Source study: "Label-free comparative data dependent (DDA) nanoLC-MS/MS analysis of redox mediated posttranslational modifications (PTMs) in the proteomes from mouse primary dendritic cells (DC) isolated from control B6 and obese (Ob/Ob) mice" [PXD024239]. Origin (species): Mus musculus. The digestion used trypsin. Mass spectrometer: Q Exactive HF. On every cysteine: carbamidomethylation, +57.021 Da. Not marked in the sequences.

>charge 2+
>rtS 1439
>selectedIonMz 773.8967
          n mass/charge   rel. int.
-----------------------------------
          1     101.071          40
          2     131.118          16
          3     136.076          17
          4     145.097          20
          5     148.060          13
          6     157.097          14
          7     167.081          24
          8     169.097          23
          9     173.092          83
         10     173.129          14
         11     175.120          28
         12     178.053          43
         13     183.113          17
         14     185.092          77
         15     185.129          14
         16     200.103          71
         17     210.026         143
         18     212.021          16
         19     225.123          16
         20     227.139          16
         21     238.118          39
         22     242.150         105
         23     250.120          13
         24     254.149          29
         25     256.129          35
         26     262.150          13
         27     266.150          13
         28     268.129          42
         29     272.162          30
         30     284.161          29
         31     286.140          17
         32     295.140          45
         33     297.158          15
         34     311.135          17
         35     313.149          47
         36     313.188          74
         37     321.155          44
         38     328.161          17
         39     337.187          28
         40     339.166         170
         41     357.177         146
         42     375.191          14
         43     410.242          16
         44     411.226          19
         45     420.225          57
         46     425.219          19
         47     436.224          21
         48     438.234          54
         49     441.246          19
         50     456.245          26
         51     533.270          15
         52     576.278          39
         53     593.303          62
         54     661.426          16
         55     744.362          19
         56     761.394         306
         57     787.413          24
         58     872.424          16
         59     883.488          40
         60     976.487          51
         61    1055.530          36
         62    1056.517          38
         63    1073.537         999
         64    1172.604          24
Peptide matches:
1. ATTTVPSQPAPAYSR: firm
Mods: none
Bonds covered: 9 of 14
From protein: Nuclear autoantigen Sp-100 (Sp100, O35892)
Position in protein: 286-300
Protein's organism: Mus musculus
Observed mass: 1545.779 Da
Marked peaks: 101.071 imm(Q), 136.076 imm(Y), 145.097 a2, 157.097 internal PS-CO, 167.081 internal PS-H2O, 169.097 internal PA, 173.092 b2, 175.120 y1, 185.092 internal PS, 256.129 b3-H2O, 262.150 y2, 266.150 internal PAP, 284.161 internal VPS, 295.140 internal PSQ-H2O, 297.158 internal QPA, 313.149 internal PSQ, 337.187 internal PAPA, 357.177 b4-H2O, 375.191 b4, 425.219 y3, 436.224 y8-H2O++, 456.245 b5-H2O, 576.278 y5-NH3, 593.303 y5, 744.362 y7-NH3, 761.394 y7, 872.424 y8-NH3, 976.487 y9, 1055.530 y10-H2O, 1056.517 y10-NH3, 1073.537 y10, 1172.604 y11